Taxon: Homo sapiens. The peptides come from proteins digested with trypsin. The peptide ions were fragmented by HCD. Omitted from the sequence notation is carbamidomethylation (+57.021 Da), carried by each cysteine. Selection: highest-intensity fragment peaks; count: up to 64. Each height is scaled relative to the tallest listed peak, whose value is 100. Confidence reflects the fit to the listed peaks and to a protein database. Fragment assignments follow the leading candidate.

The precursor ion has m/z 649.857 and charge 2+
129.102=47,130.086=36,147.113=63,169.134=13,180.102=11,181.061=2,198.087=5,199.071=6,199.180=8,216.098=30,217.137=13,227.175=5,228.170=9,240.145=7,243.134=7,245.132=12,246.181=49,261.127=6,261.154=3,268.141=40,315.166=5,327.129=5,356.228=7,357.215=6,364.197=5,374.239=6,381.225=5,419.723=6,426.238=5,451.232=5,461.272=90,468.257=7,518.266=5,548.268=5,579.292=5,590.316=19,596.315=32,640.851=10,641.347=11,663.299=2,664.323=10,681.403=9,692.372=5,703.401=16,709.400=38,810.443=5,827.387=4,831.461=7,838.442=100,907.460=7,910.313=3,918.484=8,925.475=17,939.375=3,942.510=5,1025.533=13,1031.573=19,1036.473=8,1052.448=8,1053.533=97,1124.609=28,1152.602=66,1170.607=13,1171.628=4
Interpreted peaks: 147.113 y1; 246.181 y2; 374.239 y3; 461.272 y4; 590.316 y5; 703.401 y6; 831.461 y7; 918.484 y8; 1031.573 y9; 268.141 b2; 381.225 b3; 468.257 b4; 596.315 b5; 709.400 b6; 838.442 b7; 419.723 b7^2; 925.475 b8; 1053.533 b9; 1152.602 b10; 129.102 y1-H2O; 130.086 y1-NH3; 228.170 y2-H2O; 356.228 y3-H2O; 357.215 y3-NH3; 364.197 b3-NH3; 451.232 b4-NH3; 579.292 b5-NH3; 692.372 b6-NH3; 907.460 b8-H2O; 518.266 b9-H2O^2; 240.145 a2; 681.403 a6; 810.443 a7; 1025.533 a9; 1124.609 a10; 640.851 prec-H2O^2; 641.347 prec-NH3^2; 198.087 internal-SQ-H2O; 216.098 internal-SQ; 243.134 internal-LE; 315.166 internal-SQV
ID: (-17.03)-QRLSQLESQVK
Probability: 0.99
Chemical formula: C55H95N17O19
Explained intensity: 86%
Protein: Cyclic nucleotide-gated channel alpha-3 (CNGA3, Q16281)
Protein positions: 660-670
Organism: Homo sapiens
Residues whose order the peaks leave open: Q1-R2